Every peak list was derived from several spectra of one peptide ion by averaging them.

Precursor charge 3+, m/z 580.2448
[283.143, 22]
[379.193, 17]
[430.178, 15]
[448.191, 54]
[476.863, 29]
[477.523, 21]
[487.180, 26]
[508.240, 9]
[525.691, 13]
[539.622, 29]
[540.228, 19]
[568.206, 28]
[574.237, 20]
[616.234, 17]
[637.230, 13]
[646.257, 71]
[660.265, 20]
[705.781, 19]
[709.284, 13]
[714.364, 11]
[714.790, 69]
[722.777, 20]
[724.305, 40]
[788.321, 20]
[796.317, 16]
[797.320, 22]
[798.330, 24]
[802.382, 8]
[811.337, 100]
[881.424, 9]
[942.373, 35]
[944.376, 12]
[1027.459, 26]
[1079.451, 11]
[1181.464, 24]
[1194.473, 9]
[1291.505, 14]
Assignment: YFHPDHMSSEETMK, 0.99
Formula: C75H107N19O25S2; Monoisotopic mass: 1737.7127 Da; Intensity explained: 71%; Cleavages seen: 10 of 13
Peaks accounted for: a2 283.14, y3 379.19, b3-H2O 430.18, b3 448.19, y12 3+ 476.86, y4 508.24, y9 2+ 540.23, internal-PDHMS 568.21, p-H2O 3+ 574.24, b10 2+ 616.23, y11 2+ 646.26, b5 660.27, y12-H2O 2+ 705.78, y12 2+ 714.79, y6 724.31, y13 2+ 788.32, b6 797.32, y7 811.34, y8 942.37, y9 1079.45, y10 1194.47, y11 1291.51

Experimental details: Species of origin: Zea mays. Fragmentation method: CID.